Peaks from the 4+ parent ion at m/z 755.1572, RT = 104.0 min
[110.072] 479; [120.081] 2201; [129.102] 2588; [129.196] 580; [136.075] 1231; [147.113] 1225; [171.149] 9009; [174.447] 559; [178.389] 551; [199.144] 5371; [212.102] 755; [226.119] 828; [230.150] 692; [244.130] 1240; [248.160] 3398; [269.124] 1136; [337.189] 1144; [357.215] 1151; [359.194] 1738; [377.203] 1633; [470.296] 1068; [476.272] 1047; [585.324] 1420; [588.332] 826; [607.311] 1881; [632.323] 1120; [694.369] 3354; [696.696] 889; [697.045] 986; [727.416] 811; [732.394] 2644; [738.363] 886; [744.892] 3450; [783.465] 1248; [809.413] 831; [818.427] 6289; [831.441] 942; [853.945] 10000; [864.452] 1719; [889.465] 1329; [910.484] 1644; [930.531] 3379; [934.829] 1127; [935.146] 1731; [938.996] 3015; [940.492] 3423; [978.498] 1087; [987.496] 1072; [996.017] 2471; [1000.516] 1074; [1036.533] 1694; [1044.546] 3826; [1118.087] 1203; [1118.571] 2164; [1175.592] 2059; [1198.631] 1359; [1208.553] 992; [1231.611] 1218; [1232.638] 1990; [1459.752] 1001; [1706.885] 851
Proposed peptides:
#1 VVLDKLDFPNGLAFTPDRDAILMVETK, 99%
Molecular formula: C137H221N33O41S | Calculated monoisotopic mass: 3016.5943 Da | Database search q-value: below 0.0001 | Protein match: Strictosidine synthase subfamily protein (TGME49_289580, S8F003) | Location: 247-273 | Organism: Toxoplasma gondii | Neutral mass: 3016.600 Da
Marked peaks: y1 at 147.113, y2 at 248.160, y3 at 377.203, y4 at 476.272, y5 at 607.311, y10++ at 588.332, y12++ at 694.369, y13++ at 744.892, y14++ at 818.427, y15 at 1706.885, y15++ at 853.945, y16++ at 910.484, y17++ at 938.996, y18++ at 996.017, y19++ at 1044.546, y19+++ at 696.696, y20++ at 1118.087, y21++ at 1175.592, y23+++ at 864.452, y25+++ at 940.492, b2 at 199.144, b7 at 783.465, b8 at 930.531, y1-H2O at 129.102, y2-H2O at 230.150, y3-H2O at 359.194, y14-H2O++ at 809.413, y18-NH3++ at 987.496, a2 at 171.149, internal PN at 212.102, internal DK at 244.130, internal PNG at 269.124, internal LDK at 357.215, internal LDKL at 470.296, Imm-F at 120.081

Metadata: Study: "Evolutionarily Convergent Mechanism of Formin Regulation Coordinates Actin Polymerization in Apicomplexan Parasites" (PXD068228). Sampled organism(s): Toxoplasma gondii ME49. Sample details: strain: ME49; extract: in-gel tryptic digest. Proteins were proteolysed with trypsin. These spectra were measured on Orbitrap Eclipse.